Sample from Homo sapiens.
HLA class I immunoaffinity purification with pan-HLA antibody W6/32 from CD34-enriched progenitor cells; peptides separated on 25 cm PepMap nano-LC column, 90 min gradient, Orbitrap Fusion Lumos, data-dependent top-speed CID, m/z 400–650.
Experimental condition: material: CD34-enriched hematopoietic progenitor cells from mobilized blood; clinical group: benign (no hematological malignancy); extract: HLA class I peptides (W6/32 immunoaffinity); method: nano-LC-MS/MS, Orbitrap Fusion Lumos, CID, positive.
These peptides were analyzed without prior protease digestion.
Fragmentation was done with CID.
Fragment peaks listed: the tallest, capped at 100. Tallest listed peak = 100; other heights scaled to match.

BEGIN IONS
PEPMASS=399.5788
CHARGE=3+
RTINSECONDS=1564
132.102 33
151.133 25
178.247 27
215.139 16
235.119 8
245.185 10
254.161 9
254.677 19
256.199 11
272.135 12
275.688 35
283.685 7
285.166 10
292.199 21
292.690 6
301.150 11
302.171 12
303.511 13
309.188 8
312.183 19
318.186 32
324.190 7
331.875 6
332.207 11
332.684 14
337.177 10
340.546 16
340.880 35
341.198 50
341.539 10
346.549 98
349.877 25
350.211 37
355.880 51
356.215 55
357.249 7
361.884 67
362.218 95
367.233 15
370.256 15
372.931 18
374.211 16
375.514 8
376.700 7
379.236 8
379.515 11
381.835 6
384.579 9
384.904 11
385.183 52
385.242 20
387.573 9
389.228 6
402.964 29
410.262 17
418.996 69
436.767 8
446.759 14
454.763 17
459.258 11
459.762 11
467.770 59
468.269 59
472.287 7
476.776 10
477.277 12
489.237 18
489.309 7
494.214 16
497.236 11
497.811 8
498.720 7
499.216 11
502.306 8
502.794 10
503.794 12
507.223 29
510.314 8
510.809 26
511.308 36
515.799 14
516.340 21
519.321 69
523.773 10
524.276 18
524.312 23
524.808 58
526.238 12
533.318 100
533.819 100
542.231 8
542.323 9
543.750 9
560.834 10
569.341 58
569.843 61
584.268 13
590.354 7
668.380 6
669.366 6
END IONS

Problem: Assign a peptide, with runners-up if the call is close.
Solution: RPRRDIGTIL
How sure: 0.99

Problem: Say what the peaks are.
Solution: 132.102 -> y1, 245.185 -> y2, 254.161 -> b2, 283.685 -> b4(2+), 332.684 -> b5-17(2+), 341.198 -> b5(2+), 385.242 -> y4-18, 389.228 -> b6-17(2+), 410.262 -> b3, 467.770 -> b8-18(2+), 468.269 -> b8-18(2+) 13C, 472.287 -> y8(2+), 476.776 -> b8(2+), 516.340 -> y5, 524.312 -> b9-18(2+), 524.808 -> b9-17(2+), 533.318 -> b9(2+), 533.819 -> b9(2+) 13C

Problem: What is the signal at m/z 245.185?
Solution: That peak, m/z 245.185, is y2: the last 2 residues (IL), charge 1+.

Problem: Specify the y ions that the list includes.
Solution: y1, y2, y5 and y8.

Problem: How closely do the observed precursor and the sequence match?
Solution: Theoretical m/z = 399.5789, thus error = -0.3 ppm.